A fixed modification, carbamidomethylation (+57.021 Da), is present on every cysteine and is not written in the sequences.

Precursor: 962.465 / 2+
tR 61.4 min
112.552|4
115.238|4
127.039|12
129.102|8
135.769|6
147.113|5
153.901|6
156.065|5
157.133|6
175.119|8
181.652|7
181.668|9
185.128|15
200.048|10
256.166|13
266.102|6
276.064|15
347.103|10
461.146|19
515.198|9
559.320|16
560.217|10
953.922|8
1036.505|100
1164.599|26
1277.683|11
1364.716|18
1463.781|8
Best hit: CDANVSLKPAGTTEFGTR
ID confidence: 0.90
Monoisotopic mass: 1922.9156 Da | Explained intensity: 60% | Species: Mycobacterium tuberculosis | Precursor neutral mass: 1922.915 Da
Fragment assignments:
ion	m/z
y_1+	175.12
b_2+	276.06
b_3+	347.10
b_4+	461.15
b_5+	560.22
y_10+	1036.51
y_11+	1164.60
y_12+	1277.68
y_13+	1364.72
y_14+	1463.78

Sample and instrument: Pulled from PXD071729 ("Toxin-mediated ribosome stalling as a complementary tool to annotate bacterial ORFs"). The analysed material came from Mycobacterium tuberculosis H37Rv. The sample was digested using trypsin. The instrument was Orbitrap Eclipse.